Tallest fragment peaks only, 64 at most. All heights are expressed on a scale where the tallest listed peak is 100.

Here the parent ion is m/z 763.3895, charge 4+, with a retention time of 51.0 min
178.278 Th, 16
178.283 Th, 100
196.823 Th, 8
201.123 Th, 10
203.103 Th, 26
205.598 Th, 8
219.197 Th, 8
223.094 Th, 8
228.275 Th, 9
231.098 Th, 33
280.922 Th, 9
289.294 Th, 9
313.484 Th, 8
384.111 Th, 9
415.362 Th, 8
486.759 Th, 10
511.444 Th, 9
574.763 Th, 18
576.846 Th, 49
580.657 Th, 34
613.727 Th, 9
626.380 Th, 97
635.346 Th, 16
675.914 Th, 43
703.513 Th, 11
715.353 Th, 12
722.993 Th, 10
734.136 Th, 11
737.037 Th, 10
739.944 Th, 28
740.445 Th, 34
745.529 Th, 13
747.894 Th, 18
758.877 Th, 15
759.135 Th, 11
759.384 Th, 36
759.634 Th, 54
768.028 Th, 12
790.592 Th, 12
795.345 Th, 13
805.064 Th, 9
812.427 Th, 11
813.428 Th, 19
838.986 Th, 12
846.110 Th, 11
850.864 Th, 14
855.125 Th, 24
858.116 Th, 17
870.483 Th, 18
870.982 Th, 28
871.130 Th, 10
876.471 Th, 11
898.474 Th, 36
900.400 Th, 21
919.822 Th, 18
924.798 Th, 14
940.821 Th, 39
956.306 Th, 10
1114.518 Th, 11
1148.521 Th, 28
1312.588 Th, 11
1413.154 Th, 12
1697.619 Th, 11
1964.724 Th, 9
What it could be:
  TEEEEFRNIYNM(+15.99)QVVTIPTNRPVVR: very likely, 90%
Formula: C132H212N38O43S
Bond coverage: 7 of 24
Species: Bacillus subtilis
Order not fixed by the main ion series: T1-E2, E3-I9, N11-M12, T16-R25
Fragment annotation: 576.846 = y10^2 | 626.380 = y11^2 | 675.914 = y12^2 | 739.944 = y13^2 | 870.483 = y15^2 | 580.657 = y15^3 | 940.821 = y23^3 | 231.098 = b2 | 1148.521 = b9 | 574.763 = b9^2 | 850.864 = b13^2 | 900.400 = b14^2 | 203.103 = a2 | 759.135 = prec-17^4 | 201.123 = int VT | 740.445 = y13^2+i | 759.384 = prec-17^4+i | 759.634 = prec-17^4+2i | 870.982 = y15^2+i

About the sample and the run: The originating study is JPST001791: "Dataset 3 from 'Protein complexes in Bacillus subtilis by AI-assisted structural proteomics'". Taxon: Bacillus subtilis subsp. subtilis str. 168. The sample: strain: 168; material: cells, soluble proteome; treatment: in-cell crosslinking with DSSO; extract: crosslinked peptides enriched by cation exchange and size exclusion chromatography. Proteins were proteolysed with trypsin. Tandem mass spectra were obtained on Orbitrap Fusion Lumos.